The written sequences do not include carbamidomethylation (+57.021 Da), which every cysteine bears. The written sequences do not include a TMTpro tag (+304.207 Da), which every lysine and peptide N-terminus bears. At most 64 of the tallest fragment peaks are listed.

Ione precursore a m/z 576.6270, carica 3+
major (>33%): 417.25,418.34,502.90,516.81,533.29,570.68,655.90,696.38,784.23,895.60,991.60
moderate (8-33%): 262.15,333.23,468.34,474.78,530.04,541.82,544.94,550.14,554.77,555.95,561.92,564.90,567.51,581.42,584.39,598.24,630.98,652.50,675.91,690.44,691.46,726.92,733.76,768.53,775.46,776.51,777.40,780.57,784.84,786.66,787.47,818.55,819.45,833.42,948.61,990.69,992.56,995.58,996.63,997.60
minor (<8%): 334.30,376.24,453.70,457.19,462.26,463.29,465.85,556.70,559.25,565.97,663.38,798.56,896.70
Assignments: 418.34 (y_4) | 533.29 (y_5 +D) | 696.38 (y_6 +Y) | 833.42 (y_7 +H) | 417.25 (y_7 2+) | 948.61 (y_8 +D) | 474.78 (y_8 2+) | 630.98 (y_11 2+ +IAQ) | 468.34 (b_1 +Y) | 581.42 (b_2 +I) | 652.50 (b_3 +A) | 780.57 (b_4 +Q) | 895.60 (b_5 +D) | 516.81 (b_6 2+ +H) | 655.90 (b_8 2+ +YD) | 691.46 (b_9 2+ +A) | 726.92 (b_10 2+ +A) | 777.40 (b_11 2+ +T) | 465.85 (y_8-H2O 2+) | 768.53 (b_11-H2O 2+) | 570.68 (parent-H2O 3+) | 896.70 (b_5 isotope)
Putative peptide: YIAQDHYDAATR
Confidence in the match: near certain
Also possible: -
Modified residues: only the fixed ones
Calculated mass: 1726.8599 Da
Mass error: -0.4 ppm
Bonds covered: 11 of 11
Organism: Streptomyces venezuelae
Order taken from the database: none

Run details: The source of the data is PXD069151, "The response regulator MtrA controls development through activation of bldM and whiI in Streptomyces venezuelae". The sample was sourced from Streptomyces venezuelae. The sample: strain: NRRL B-65442; material: mycelium from agar colonies; time: 5 days; mixed channels: wild type and mtrA deletion, each on MYM agar and R2YE agar; genome: NZ_CP018074.1. Proteins were subjected to digestion with trypsin. The measurements used Orbitrap Eclipse as the mass spectrometer and CID for fragmentation. Fragments were measured at unit resolution, so match them within 0.5 m/z.